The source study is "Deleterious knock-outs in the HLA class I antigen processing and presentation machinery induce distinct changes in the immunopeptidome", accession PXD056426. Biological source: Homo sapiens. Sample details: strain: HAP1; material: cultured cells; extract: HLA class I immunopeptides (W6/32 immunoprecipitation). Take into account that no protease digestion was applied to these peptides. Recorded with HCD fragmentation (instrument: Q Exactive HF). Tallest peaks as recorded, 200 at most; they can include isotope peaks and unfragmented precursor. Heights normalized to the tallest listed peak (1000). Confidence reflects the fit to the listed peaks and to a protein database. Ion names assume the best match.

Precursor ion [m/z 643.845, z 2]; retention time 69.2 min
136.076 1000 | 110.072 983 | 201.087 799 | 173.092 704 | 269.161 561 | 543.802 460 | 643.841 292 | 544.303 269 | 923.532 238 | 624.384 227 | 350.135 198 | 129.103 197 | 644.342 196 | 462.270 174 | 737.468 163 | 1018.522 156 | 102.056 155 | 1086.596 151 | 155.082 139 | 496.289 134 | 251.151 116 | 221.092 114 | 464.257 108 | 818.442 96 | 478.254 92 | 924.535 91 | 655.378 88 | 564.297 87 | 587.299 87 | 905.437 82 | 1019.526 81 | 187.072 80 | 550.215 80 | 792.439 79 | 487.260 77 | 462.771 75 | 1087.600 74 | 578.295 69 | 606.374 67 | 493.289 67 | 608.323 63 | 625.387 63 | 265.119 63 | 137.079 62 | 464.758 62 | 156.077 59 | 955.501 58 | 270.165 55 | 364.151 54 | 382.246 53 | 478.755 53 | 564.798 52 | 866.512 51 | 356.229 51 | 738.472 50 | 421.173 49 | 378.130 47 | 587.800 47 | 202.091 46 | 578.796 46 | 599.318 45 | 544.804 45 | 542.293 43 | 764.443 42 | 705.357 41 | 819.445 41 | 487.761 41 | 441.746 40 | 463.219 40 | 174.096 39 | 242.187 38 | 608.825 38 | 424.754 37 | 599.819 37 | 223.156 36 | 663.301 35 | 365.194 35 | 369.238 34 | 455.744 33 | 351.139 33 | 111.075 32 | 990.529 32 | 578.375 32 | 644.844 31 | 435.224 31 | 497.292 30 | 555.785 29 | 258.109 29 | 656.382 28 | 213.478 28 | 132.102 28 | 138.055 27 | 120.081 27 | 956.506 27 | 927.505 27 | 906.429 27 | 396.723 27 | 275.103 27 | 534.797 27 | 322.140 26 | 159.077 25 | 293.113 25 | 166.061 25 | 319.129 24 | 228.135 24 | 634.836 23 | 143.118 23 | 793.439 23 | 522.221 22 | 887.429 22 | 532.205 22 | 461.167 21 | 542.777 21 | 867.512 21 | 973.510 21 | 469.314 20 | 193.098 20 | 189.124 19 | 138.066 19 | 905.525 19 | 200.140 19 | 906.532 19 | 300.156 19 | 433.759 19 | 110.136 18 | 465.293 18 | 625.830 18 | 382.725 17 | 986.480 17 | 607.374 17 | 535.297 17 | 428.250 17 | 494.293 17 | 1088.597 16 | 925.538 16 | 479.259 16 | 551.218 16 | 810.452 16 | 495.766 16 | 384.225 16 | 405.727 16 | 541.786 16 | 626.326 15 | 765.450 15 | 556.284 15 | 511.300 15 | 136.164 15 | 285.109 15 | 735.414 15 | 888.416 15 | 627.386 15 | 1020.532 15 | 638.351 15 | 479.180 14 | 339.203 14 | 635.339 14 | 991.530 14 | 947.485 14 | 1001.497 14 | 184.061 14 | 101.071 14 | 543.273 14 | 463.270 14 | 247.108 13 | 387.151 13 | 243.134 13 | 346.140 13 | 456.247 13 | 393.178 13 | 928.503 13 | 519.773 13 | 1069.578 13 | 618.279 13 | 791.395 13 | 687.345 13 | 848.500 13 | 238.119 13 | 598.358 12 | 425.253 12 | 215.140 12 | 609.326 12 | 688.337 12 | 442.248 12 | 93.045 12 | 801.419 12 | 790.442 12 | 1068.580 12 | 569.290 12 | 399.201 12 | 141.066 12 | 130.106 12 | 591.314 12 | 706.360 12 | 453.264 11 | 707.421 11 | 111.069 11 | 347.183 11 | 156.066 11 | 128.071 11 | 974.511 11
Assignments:
y1 +L 132.10
y2 +H 269.16
y3 +I 382.25
y4 +N 496.29
y5 +K 624.38
y6 +I 737.47
y6 2+ 369.24
y7 +E 866.51
y7 2+ 433.76
y8 +G 923.53
y8 2+ 462.27
y9 +Y 1086.60
y9 2+ 543.80
y10 2+ +E 608.32
b2 +AE 201.09
b3 +Y 364.15
b4 +G 421.17
b5 +E 550.22
b6 +I 663.30
b7 +K 791.40
b8 +N 905.44
b9 +I 1018.52
b10 2+ +H 578.30
y2-H2O 251.15
y7-H2O 848.50
y7-H2O 2+ 424.75
y8-H2O 905.53
y8-H2O 2+ 453.26
y9-H2O 1068.58
y9-NH3 1069.58
y9-H2O 2+ 534.80
y10-H2O 2+ 599.32
b3-H2O 346.14
b5-H2O 532.21
b8-H2O 887.43
b8-NH3 888.42
b9-NH3 1001.50
b10-H2O 2+ 569.29
a2 173.09
a4 393.18
a5 522.22
a9 990.53
precursor-H2O 2+ 634.84
precursor 2+ 643.84
int GE-CO 159.08
int GE 187.07
int YG-CO 193.10
int NI-CO 200.14
int EI-CO 215.14
int YG 221.09
int NI 228.14
int IK 242.19
int EI 243.13
int EY-CO 265.12
int EY-H2O 275.10
int EY 293.11
int GEI 300.16
int EYG 350.14
int IKN 356.23
int NIH 365.19
int GEIK 428.25
int YGEI 463.22
int IKNI 469.31
int EYGE 479.18
int KNIH 493.29
E immonium 102.06
H immonium 110.07
Y immonium 136.08
H immonium 13C 111.08
Y immonium 13C 137.08
a2 13C 174.10
b2 13C 202.09
y2 13C 270.17
int EYG 13C 351.14
y7-H2O 2+ 13C 425.25
y8 2+ 13C 462.77
y8 2+ 13C2 463.27
int KNIH 13C 494.29
y4 13C 497.29
y9-H2O 2+ 13C 535.30
y9 2+ 13C 544.30
y9 2+ 13C2 544.80
b5 13C 551.22
b10 2+ 13C 578.80
y10-H2O 2+ 13C 599.82
y10 2+ 13C 608.83
y10 2+ 13C2 609.33
y5 13C 625.39
precursor-H2O 2+ 13C 635.34
precursor 2+ 13C 644.34
precursor 2+ 13C2 644.84
y6 13C 738.47
y7 13C 867.51
y8-H2O 13C 906.53
y8 13C 924.54
y8 13C2 925.54
a9 13C 991.53
b9 13C 1019.53
b9 13C2 1020.53
y9 13C 1087.60
y9 13C2 1088.60
Likeliest peptide: AEYGEIKNIHL
Assignment confidence: very strong, 99%
PTMs: none
Elemental formula: C58H91N15O18
Share of listed intensity explained: 76%
Bond coverage: 10 of 10
Precursor neutral mass: 1285.675 Da